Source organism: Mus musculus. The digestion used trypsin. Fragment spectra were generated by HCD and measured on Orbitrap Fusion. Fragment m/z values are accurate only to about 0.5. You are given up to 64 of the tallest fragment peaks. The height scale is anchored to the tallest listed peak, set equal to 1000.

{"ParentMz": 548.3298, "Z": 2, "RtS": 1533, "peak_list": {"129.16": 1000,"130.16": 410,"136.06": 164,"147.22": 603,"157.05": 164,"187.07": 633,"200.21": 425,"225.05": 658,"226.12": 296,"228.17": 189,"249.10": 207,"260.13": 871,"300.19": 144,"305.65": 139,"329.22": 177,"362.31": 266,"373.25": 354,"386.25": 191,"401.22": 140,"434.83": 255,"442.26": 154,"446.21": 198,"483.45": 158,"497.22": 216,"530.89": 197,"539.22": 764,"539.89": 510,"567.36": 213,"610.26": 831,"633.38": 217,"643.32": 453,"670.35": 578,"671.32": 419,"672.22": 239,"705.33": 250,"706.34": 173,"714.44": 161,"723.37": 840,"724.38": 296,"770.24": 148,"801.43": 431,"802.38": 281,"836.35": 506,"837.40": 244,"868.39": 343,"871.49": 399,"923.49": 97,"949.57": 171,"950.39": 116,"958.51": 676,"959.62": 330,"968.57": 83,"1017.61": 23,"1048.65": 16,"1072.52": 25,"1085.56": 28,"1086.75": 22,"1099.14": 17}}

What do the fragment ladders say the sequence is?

The 2+ precursor ion, m/z 548.3298, has neutral mass 1094.645 Da.

y fragments, read from the C-terminus, starting with one water and one proton (19.018):
y1 147.22: +128.20 = K/Q
y2 260.13: +112.91 = L/I
y3 373.25: +113.12 = L/I
y(n) 871.49: +498.24 = an unread stretch
y(n) 958.51: +87.02 = S
MH+ exceeds the last y ion by 137.14, corresponding to H

Beginning at a proton (1.007), read the b ions from the N-terminus:
b2 225.05: +224.04 = maybe H + S; order not shown
b(n) 497.22: +272.17 = an unread stretch
b(n) 610.26: +113.04 = L/I
b(n) 723.37: +113.11 = L/I
b(n) 836.35: +112.98 = L/I
b(n) 949.57: +113.22 = L/I
Whole peptide (MH+, less water) minus the last b ion: 128.07 = K/Q

The steps fix HS<272.17>LLLL(K/Q), where a mass stands for residues that they leave open. L stands for leucine or isoleucine, which have the same mass.

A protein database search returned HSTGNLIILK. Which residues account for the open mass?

- TGN: calculated 272.112, observed 272.17
Its calculated mass is 1094.645 Da, and the precursor gives 1094.645.

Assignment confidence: secure, 99%
Ions assigned: 129.16 (y1-H2O), 260.13 (y2), 723.37 (b7), 610.26 (b6), 539.22 (p-H2O^2), 958.51 (y9), 225.05 (b2), 147.22 (y1), 836.35 (b8), 871.49 (y8), 373.25 (y3), 959.62 (y9 iso1), 724.38 (b7 iso1), 362.31 (b7^2), 705.33 (b7-H2O), 837.40 (b8 iso1), 497.22 (b5), 249.10 (b5^2), 386.25 (y7^2), 949.57 (b9), 300.19 (y5^2), 305.65 (b6^2), 950.39 (b9 iso1)